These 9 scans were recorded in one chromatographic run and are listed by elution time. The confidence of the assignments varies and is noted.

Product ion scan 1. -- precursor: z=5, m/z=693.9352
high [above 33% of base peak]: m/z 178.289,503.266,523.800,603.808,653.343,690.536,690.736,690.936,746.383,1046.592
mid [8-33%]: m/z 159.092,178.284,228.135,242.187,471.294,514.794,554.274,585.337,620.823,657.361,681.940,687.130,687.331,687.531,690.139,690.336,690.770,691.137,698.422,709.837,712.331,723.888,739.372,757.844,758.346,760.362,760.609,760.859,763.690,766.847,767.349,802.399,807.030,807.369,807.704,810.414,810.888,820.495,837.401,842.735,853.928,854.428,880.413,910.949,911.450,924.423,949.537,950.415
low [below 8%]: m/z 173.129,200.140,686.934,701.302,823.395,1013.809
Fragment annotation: no ion series assigned
Proposed peptide: none found
Neutral mass: 3464.640 Da

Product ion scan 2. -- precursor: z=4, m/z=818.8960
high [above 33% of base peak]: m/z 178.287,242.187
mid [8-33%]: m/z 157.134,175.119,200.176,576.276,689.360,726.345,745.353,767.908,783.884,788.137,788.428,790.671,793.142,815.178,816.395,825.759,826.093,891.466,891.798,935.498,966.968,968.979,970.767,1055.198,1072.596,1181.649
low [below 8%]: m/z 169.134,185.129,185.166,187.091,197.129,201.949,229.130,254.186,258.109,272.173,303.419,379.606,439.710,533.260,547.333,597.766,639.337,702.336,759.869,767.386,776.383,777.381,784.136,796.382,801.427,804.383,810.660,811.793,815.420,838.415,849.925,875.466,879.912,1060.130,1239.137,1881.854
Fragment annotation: no ion series assigned
Proposed peptide: no peptide assigned
Neutral mass: 3271.555 Da

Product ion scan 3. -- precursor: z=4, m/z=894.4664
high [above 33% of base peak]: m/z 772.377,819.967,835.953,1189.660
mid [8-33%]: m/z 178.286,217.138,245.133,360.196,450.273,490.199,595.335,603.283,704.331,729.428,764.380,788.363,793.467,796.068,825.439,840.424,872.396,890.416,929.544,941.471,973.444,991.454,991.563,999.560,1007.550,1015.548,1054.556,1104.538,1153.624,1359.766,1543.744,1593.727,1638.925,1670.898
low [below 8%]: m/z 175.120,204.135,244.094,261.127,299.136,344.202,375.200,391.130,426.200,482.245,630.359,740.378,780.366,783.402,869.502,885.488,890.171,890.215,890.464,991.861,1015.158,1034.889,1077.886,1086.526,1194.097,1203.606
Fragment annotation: no ion series assigned
Proposed peptide: unknown
Neutral mass: 3573.836 Da

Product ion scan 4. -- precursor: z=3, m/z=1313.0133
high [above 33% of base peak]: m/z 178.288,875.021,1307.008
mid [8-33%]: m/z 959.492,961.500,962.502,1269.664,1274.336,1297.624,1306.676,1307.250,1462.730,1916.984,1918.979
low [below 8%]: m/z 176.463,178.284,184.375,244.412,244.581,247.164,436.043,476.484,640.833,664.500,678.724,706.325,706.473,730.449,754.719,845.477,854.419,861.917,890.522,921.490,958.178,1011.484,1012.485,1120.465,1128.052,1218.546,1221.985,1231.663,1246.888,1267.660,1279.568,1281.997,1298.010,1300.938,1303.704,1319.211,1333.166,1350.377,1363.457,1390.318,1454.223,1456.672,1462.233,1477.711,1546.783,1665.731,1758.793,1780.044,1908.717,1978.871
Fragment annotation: no ion series assigned
Proposed peptide: not identified
Neutral mass: 3936.018 Da

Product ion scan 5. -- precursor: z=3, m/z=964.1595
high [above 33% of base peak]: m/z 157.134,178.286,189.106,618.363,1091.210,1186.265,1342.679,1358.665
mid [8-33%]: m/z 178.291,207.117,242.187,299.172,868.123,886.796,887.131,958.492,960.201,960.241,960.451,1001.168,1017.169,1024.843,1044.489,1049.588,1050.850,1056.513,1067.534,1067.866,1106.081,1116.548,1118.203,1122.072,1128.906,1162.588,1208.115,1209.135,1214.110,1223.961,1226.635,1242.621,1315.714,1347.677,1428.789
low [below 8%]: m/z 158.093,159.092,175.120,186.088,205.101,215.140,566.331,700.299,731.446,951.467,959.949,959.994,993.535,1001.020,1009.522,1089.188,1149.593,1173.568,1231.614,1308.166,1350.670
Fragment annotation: no ion series assigned
Proposed peptide: no peptide assigned
Neutral mass: 2889.457 Da

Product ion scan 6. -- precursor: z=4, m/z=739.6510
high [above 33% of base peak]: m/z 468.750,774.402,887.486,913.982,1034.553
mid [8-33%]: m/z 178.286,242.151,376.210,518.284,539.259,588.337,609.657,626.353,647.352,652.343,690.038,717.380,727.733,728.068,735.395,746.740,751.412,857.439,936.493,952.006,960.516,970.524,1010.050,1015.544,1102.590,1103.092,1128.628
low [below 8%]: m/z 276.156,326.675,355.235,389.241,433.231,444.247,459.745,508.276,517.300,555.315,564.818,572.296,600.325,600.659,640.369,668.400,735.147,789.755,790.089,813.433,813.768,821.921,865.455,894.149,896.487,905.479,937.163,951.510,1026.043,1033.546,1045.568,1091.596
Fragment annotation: no ion series assigned
Proposed peptide: no confident match
Neutral mass: 2954.575 Da

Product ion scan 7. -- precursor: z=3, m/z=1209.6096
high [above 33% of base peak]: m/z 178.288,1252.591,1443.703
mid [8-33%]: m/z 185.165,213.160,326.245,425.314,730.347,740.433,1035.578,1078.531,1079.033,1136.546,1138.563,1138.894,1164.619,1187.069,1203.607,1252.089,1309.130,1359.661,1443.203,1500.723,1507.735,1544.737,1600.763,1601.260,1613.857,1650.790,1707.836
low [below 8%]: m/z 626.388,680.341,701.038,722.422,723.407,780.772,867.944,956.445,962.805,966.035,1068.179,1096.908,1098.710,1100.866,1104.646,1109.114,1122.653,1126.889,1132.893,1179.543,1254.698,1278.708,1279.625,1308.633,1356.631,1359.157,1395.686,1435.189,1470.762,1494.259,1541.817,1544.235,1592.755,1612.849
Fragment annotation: no ion series assigned
Proposed peptide: unknown
Neutral mass: 3625.807 Da

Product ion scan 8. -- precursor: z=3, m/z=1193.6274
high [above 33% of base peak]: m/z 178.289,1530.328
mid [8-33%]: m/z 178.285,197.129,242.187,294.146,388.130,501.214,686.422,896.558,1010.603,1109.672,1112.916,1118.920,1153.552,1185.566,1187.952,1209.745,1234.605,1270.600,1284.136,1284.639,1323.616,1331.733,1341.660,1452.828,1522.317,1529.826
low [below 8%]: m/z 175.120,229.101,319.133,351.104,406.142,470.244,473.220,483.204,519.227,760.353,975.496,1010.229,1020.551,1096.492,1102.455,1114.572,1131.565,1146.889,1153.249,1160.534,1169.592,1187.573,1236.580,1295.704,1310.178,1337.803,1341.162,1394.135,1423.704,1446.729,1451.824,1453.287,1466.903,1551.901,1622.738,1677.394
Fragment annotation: no ion series assigned
Proposed peptide: none found
Neutral mass: 3577.860 Da

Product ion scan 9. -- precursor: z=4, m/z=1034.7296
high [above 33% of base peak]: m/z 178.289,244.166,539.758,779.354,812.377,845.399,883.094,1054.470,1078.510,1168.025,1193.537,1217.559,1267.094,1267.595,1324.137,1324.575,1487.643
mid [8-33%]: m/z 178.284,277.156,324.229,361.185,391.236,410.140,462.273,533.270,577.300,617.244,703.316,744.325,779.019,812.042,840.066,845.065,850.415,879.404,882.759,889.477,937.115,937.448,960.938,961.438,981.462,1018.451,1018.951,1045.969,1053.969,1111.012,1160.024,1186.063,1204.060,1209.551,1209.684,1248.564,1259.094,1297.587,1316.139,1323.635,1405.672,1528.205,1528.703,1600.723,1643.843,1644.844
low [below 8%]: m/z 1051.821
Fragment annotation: no ion series assigned
Proposed peptide: no confident match
Neutral mass: 4134.889 Da
A peptide near this m/z would explain some peaks: TYLNGDHVTHPDFM[+15.9949]LYDALDVVLYMDPMC[+57.0215]LDAFPK, charge 4, m/z 1033.98; its peaks: 244.166 = y(2), 391.236 = y(3), 462.273 = y(4), 577.300 = y(5), 850.415 = y(7), 1078.510 = y(9), 1193.537 = y(10), 1324.575 = y(11), 1487.643 = y(12), 1600.723 = y(13)

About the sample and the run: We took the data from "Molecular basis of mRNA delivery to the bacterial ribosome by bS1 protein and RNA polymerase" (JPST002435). Species of origin: Escherichia coli. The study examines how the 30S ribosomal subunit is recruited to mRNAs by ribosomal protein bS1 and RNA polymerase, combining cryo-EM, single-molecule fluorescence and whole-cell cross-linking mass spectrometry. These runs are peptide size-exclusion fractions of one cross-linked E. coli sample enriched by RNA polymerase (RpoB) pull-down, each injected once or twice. Recorded for this sample: fraction: peptide SEC fraction 6. Enzymatic digestion was performed using trypsin. MS2 spectra: HCD, acquired on Orbitrap Fusion Lumos.